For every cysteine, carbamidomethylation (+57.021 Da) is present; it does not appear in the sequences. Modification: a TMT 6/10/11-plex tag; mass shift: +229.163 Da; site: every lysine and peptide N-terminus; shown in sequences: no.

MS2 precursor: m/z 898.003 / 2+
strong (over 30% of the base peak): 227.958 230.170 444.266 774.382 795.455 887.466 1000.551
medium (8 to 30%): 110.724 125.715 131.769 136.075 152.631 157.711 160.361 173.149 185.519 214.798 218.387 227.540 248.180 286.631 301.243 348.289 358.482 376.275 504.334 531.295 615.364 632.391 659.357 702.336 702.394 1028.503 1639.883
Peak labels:
ion	m/z
whole tag	230.170
b5+	774.382
y4+	795.455
b6+	887.466
b7+	1000.551
b2+	444.266
y1+	376.275
y3+	632.391
y2+	504.334
b4+	659.357
y3-NH3+	615.364
a1+	301.243
Y immonium	136.075
b3+	531.295
Proposed peptide: VDSQDIIYQQK - near certain, 99%
Mods: only the fixed ones
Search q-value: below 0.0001
Protein: Serine/threonine-protein kinase STK11 (Lkb1, Q8T9L5)
Position in protein: 152-162
Organism: Drosophila melanogaster
Measured neutral mass: 1793.991 Da
Residues whose order the peaks leave open: V1-D2

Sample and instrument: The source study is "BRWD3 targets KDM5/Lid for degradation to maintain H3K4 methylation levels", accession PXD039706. Organism of origin: Drosophila melanogaster. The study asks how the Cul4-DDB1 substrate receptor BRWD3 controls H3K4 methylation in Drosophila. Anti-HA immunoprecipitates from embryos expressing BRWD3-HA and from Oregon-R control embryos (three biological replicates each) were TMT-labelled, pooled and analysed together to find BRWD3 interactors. Conditions of this sample: material: embryos; time: 18-24 h after egg laying; extract: anti-HA immunoprecipitation; mixed conditions: BRWD3-HA IP and Oregon-R control IP, 3 replicates each. The proteins were cleaved with trypsin. The instrument was Orbitrap Fusion, and the fragmentation method was HCD.